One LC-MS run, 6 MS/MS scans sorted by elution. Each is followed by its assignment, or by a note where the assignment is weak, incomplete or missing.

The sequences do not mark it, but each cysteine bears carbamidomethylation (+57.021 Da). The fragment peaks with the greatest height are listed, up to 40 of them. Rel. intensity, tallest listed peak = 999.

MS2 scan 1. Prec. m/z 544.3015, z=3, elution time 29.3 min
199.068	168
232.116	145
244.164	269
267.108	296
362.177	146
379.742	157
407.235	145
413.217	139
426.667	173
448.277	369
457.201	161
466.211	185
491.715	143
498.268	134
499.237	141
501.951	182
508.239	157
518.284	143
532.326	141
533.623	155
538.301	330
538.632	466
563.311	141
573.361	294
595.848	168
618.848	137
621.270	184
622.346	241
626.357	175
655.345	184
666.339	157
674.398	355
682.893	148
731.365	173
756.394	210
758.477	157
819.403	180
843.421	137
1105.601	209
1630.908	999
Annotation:
mz,ion
573.361,y5
758.477,y7
379.742,y7++
626.357,y11++
682.893,y12++
267.108,b2
538.301,p-H2O+++
538.632,p-H2O+++ 13C
Likeliest peptide: EHLLQDHGKLEAIK
Confidence: 90%
Other contenders: none found
Chemical formula: C72H119N21O22 | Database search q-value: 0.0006

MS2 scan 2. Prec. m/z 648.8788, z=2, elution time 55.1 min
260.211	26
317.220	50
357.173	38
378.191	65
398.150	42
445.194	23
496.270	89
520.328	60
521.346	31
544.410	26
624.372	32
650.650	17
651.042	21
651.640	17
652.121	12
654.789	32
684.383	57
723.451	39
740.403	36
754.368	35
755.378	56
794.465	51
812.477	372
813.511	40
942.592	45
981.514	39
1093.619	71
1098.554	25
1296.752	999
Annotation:
mz,ion
317.220,y3
754.368,b6
1093.619,b9
1296.752,p
Likeliest peptide: DFYKISLIIGK
Confidence: 90%
Other contenders: none found
Chemical formula: C63H101N13O16 | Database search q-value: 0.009 | Protein: AraC family transcriptional regulator (BKM63_10150, A0A1J7CK77) | Protein positions: 51-61

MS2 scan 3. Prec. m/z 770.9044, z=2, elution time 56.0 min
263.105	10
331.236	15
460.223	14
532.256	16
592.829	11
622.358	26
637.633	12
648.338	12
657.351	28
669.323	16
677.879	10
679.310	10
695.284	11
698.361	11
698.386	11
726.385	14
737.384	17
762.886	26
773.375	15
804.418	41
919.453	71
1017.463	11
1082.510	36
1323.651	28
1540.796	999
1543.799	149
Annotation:
mz,ion
331.236,y3
622.358,y5
737.384,y6
657.351,b5
804.418,b6
919.453,b7
460.223,b7++
1082.510,b8
1323.651,b10
1540.796,p
Likeliest peptide: RMQQLFDYQIAK
Confidence: 99%
Other contenders: none found
Chemical formula: C69H109N19O19S | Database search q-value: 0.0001 | Protein: Membrane protein YfhO (SAMN05444388_105170, A0A1M5NYH9) | Protein positions: 606-617

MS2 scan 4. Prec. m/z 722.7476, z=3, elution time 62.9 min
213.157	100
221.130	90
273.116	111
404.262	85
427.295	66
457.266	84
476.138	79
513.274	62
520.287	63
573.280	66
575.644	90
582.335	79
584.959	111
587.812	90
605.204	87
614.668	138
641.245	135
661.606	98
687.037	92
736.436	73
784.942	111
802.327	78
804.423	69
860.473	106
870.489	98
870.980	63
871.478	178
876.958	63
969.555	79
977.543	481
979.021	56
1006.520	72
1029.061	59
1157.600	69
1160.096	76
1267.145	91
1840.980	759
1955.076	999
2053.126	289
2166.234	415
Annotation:
mz,ion
404.262,y3
860.473,y7
784.942,y13++
870.489,y15++
1840.980,y16
977.543,y17++
2053.126,y18
213.157,b2
427.295,b4
2166.234,p
Likeliest peptide: IVLTGNPVRQDLIDIDTKR
Confidence: 90%
Other contenders: none found
Chemical formula: C94H164N28O30 | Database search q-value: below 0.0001 | Protein: UDP-N-acetylglucosamine--N-acetylmuramyl-(pentapeptide) pyrophosphoryl-undecaprenol N-acetylglucosamine transferase (murG, A5FIY3) | Protein positions: 160-178

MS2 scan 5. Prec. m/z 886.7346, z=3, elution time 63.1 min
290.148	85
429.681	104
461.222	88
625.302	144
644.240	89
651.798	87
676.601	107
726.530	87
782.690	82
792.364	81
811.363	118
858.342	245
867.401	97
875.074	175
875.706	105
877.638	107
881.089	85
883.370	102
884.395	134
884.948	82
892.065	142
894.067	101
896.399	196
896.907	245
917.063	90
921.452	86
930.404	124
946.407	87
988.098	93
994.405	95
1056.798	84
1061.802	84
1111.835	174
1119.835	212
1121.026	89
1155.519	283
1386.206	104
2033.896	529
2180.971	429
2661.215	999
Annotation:
mz,ion
290.148,y2
858.342,y8
429.681,y8++
1155.519,y11
651.798,y12++
896.399,y17++
2033.896,y19
2180.971,y20
625.302,b6
867.401,b8
896.907,y17++ 13C
Likeliest peptide: LGGSYFNQTASTEFPTVGGHDAMDR
Confidence: 90%
Other contenders: none found
Chemical formula: C114H168N32O40S | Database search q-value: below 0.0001 | Protein: Outer membrane protein beta-barrel domain-containing protein (BKM63_07515, A0A1J7CAI1) | Protein positions: 32-56

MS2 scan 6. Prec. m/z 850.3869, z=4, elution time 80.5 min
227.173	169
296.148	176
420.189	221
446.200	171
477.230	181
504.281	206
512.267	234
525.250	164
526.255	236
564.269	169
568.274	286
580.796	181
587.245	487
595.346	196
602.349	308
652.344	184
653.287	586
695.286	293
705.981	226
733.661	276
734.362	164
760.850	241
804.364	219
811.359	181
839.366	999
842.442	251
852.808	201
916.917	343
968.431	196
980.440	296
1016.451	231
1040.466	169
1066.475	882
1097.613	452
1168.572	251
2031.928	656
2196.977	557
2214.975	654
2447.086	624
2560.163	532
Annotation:
mz,ion
653.287,y5
839.366,y6
420.189,y6++
695.286,b5
980.440,b16++
1066.475,b18++
2447.086,b21
2560.163,b22
2214.975,b19-H2O
296.148,a2
Likeliest peptide: HWNEQPMVSLDHQEVEATTVDLWESFDR
Confidence: 60%
Other contenders: other (40%)

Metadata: The biological material was derived from Flavobacterium johnsoniae. Sample details: medium: CYE medium. Digest: trypsin. The instrument used was timsTOF Pro.